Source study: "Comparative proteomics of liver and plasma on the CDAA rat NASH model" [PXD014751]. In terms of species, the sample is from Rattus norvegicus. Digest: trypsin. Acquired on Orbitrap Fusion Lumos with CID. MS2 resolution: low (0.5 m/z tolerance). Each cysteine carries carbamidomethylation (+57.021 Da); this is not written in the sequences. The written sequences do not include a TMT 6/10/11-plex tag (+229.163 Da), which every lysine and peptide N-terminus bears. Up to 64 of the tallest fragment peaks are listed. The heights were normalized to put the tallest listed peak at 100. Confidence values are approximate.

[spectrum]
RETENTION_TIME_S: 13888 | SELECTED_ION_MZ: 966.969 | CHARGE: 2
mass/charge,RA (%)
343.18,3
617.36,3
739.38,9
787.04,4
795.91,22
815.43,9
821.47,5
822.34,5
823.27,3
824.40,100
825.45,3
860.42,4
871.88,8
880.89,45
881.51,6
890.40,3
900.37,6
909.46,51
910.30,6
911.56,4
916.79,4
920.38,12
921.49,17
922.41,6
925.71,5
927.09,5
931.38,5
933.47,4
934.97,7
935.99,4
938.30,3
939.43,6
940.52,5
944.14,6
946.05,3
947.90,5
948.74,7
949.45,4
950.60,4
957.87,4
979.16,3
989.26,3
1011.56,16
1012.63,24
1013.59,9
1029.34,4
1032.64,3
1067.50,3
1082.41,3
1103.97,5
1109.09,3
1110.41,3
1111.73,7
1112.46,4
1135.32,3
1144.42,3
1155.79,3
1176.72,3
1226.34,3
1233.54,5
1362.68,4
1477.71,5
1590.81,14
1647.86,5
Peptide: AGFGAEQDDLEDLGLGP - fairly high
Modified residues: only the fixed ones | Molecular formula: C81[13C]4H130N19[15N]O31 | Calculated mass: 1931.9315 Da | Intensity explained: 7% | Species: Rattus norvegicus
Annotated peaks:
  343.18 y4
  890.40 b7
  1233.54 b10
  1362.68 b11
  1477.71 b12
  1590.81 b13
  1647.86 b14